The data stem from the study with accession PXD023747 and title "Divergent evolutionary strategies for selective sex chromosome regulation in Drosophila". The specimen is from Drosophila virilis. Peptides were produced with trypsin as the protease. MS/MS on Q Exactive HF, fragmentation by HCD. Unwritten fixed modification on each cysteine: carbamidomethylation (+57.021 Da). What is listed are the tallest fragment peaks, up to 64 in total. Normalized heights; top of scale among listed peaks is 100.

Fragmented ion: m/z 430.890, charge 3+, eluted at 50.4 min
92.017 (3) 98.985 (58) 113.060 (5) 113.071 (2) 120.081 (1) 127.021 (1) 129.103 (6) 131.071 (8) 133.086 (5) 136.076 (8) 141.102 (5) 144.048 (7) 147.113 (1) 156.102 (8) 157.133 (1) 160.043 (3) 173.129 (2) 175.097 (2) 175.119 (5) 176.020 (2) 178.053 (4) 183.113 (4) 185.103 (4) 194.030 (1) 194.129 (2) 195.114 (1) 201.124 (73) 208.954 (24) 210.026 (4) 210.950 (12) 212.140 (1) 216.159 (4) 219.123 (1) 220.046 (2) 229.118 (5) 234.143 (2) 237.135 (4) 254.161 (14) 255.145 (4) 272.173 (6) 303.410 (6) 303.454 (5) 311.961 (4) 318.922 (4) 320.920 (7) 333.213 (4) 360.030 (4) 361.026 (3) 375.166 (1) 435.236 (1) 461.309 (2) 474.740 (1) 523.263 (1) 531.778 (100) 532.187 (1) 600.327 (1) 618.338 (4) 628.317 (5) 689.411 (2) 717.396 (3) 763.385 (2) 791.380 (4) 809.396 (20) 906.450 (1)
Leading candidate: DIPRPNYYPR
Match confidence: strong
PTMs: none
Formula: C59H87N17O16
Calculated monoisotopic mass: 1289.6517 Da
Cleavages seen: 5 of 9
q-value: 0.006
Protein match: SANT domain-containing protein (Dvir\GJ16605, A0A0Q9W733)
Residues: 2401-2410
Taxon: Drosophila virilis
Measured neutral mass: 1289.648 Da
What each peak is: 136.076 = imm. Y; 175.119 = y1; 201.124 = a2; 229.118 = b2; 254.161 = y2-H2O; 255.145 = y2-NH3; 272.173 = y2; 375.166 = PNY internal; 435.236 = y3; 474.740 = y7-NH3^2; 523.263 = y8-NH3^2; 531.778 = y8^2; 628.317 = PRPNY internal; 791.380 = PRPNYY internal; 809.396 = y6